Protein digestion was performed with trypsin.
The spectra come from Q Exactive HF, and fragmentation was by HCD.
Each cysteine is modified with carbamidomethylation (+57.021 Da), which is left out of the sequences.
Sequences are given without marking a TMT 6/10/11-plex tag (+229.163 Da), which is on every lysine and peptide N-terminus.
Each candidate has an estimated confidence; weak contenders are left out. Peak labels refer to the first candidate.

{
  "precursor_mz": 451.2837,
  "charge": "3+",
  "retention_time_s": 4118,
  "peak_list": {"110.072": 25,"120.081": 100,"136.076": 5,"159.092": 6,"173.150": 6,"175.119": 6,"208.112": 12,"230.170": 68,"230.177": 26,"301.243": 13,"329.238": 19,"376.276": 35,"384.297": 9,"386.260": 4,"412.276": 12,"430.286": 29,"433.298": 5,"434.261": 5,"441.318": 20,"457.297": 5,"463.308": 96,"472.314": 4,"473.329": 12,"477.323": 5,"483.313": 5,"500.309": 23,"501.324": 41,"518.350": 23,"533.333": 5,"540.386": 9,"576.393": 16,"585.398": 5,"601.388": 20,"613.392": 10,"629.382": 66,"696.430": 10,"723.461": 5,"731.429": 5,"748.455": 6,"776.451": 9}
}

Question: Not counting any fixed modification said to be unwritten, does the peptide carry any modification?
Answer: Modifications to report: none.

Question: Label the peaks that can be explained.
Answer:
- y1, 376.28
- y2, 463.31
- y3, 576.39
- y4, 723.46
- b1, 329.24
- b2, 430.29
- b3, 501.32
- b4, 629.38
- b5, 776.45
- b2-H2O, 412.28
- b3-H2O, 483.31
- a1, 301.24
- a3, 473.33
- a4, 601.39
- a5, 748.46
- immonium F, 120.08
- intact tag, 230.17

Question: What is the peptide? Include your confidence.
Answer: VTAQFISK
Probability correct: 0.99

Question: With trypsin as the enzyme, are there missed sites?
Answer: There are none.

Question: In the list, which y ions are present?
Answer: y1, y2, y3 and y4.

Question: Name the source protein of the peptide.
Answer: Sorting nexin-15 (SNX15, Q9NRS6), residues 30 to 37.